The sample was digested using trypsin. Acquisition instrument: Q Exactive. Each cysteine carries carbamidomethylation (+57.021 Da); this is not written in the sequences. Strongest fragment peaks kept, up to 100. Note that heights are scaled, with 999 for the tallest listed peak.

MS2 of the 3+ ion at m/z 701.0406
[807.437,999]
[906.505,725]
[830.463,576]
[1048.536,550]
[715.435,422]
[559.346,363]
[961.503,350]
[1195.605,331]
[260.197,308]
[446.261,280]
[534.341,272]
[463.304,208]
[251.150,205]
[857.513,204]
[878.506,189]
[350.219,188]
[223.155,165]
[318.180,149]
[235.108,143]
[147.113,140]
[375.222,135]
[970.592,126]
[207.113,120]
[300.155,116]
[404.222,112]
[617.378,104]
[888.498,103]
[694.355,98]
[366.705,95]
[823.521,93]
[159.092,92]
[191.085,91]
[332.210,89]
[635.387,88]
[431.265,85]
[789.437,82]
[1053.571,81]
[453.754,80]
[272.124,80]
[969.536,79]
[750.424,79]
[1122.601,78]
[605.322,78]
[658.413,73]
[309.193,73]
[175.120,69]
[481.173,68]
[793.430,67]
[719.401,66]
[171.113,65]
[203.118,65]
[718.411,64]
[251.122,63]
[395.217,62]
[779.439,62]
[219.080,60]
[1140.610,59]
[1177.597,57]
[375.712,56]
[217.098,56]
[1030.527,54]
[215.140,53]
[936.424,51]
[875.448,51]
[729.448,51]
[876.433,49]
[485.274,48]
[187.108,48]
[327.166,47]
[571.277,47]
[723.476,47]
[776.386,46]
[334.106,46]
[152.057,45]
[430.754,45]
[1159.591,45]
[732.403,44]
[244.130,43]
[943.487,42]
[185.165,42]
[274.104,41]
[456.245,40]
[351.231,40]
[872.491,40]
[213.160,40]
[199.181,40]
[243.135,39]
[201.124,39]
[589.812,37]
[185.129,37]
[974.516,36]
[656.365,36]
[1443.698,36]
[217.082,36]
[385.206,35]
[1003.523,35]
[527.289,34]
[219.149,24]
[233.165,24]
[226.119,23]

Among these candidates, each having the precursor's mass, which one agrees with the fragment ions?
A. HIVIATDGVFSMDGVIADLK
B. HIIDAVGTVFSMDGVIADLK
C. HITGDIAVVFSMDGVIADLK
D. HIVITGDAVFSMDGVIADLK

The answer is A. Matching the b and y ions to the spectrum gives 25 for A, 21 for B, 22 for C and 23 for D.

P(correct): 99%
Fragment annotation:
b8: 807.437
b9: 906.505
y8: 830.463
y10: 1048.536
y7: 715.435
y5: 559.346
y9: 961.503
y11: 1195.605
y2: 260.197
y4: 446.261
b5: 534.341
b4: 463.304
b2: 251.150
a9: 878.506
b3: 350.219
a2: 223.155
internal FS: 235.108
y1: 147.113
y3: 375.222
internal FS-CO: 207.113
internal IAD: 300.155
b8²⁺: 404.222
b6-H2O: 617.378
b9-H2O: 888.498
b7-H2O²⁺: 366.705
internal SM-CO: 191.085
b3-H2O: 332.210
b6: 635.387
b10: 1053.571
b9²⁺: 453.754
internal DGV: 272.124
b11-H2O: 1122.601
y6: 658.413
b6-H2O²⁺: 309.193
internal FSMD: 481.173
b8-H2O²⁺: 395.217
a8: 779.439
internal SM: 219.080
b11: 1140.610
y11-H2O: 1177.597
b7²⁺: 375.712
internal FS-H2O: 217.098
y10-H2O: 1030.527
internal SMD: 334.106
b7-H2O: 732.403
y9-H2O: 943.487
internal IV-CO: 185.165
internal TDG: 274.104
internal IV: 213.160
internal IA: 185.129
b14: 1443.698
internal TD: 217.082
internal DGVI: 385.206
b10²⁺: 527.289